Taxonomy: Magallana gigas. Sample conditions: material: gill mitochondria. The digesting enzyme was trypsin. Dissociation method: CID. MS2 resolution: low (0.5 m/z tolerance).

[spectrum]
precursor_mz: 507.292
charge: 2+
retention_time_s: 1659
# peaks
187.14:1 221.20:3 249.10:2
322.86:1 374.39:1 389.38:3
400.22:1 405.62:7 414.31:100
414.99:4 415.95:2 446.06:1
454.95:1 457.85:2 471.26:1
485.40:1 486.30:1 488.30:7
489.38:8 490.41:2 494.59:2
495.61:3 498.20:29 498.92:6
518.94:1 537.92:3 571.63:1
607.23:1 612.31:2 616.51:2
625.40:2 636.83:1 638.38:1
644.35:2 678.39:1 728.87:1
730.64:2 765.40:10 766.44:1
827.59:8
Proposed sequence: VSPNGAVTLR
Reliability: very strong
Alternative assignments: -
Molecular formula: C43H76N14O14
Bond coverage: 5 of 9
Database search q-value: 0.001
Measured neutral mass: 1012.569 Da
Residues whose order the peaks leave open: P3-N4, G5-A6, T8-R10
Peak identities: {"y3": 389.38, "y8++": 414.31, "y9++": 457.85, "y4": 488.30, "precursor-H2O++": 498.20, "y6": 616.51, "y8": 827.59}